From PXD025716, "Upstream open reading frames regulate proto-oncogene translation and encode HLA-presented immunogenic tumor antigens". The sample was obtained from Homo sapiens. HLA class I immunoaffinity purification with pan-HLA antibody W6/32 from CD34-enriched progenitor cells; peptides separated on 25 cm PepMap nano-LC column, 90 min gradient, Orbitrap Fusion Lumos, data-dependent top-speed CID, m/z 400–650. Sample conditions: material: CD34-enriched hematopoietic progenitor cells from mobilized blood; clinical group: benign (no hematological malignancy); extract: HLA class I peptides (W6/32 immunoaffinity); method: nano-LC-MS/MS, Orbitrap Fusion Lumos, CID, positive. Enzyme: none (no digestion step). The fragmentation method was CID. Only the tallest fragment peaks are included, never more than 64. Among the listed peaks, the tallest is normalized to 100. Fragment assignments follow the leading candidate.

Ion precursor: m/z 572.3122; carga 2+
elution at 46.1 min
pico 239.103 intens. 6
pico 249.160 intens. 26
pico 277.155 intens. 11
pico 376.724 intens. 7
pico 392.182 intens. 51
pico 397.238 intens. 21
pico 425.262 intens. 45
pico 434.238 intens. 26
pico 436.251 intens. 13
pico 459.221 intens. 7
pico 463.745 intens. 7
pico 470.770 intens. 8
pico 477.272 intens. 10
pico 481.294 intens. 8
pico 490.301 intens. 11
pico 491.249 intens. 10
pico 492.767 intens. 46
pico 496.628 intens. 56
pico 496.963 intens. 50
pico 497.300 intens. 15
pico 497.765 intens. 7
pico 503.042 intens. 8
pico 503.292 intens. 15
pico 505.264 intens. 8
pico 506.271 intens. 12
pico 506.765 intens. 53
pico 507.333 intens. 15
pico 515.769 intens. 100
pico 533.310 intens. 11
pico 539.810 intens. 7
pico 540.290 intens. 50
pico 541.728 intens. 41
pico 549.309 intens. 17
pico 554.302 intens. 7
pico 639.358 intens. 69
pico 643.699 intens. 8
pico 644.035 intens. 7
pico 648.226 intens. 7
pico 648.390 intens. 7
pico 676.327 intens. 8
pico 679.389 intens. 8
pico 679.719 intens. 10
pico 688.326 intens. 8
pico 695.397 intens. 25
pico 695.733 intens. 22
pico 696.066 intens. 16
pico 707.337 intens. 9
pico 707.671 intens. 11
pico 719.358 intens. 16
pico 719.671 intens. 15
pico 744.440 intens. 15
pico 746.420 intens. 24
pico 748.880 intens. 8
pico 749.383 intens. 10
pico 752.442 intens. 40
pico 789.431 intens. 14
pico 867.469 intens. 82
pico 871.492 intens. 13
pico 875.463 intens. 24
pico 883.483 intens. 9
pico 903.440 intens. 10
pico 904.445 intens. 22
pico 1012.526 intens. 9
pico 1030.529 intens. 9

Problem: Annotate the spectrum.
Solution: 515.769: y8++ | 867.469: y7+ | 639.358: y5+ | 506.765: b8++ | 392.182: b3+ | 540.290: y4+ | 425.262: y3+ | 752.442: y6+ | 249.160: a2+ | 434.238: y7++ | 875.463: b7+ | 719.358: b6+ | 277.155: b2+ | 477.272: a4+ | 491.249: int. YDLV | 1012.526: b8+ | 1030.529: y8+ | 505.264: b4+ | 376.724: y6++

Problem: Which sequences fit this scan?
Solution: {"IYDLVDRHL": "confident"}

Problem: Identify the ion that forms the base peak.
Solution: m/z 515.769 is labelled y8++, which refers to the last 8 residues (YDLVDRHL), charge 2+.